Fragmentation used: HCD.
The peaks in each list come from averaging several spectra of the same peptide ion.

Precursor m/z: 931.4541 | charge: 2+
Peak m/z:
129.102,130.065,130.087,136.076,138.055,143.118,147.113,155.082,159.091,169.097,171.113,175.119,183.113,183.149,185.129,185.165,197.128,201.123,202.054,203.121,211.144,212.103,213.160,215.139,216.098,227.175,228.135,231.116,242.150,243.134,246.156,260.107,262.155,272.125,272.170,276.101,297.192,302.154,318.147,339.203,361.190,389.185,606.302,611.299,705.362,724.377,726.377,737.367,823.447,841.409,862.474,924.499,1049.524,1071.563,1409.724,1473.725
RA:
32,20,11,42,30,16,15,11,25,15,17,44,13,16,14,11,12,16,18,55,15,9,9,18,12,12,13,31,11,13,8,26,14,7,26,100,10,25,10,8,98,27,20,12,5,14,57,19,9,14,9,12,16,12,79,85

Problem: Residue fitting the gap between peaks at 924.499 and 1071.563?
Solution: Difference 147.064, in line with phenylalanine (F) (residue mass 147.068).

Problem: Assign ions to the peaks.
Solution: {"175.12": "y1 +R", "246.16": "y2 +A", "611.30": "y5 +FAM[+15.9949]", "724.38": "y6 +I", "823.45": "y7 +V", "924.50": "y8 +T", "1071.56": "y9 +F", "1473.73": "y13", "737.37": "y13 2+", "276.10": "b3 +AM[+15.9949]G", "389.19": "b4 +I", "1409.72": "y13-CH4SO", "705.36": "y13-CH4SO 2+", "155.08": "b2-CH4SO", "212.10": "b3-CH4SO", "361.19": "a4", "272.13": "PSS internal", "318.15": "M[+15.9949]GI internal"}

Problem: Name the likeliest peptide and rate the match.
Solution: AM[+15.9949]GIPSSMFTVIFAM[+15.9949]AR
Certainty: confident

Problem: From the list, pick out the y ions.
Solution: y1, y2, y5, y6, y7, y8, y9 and y13.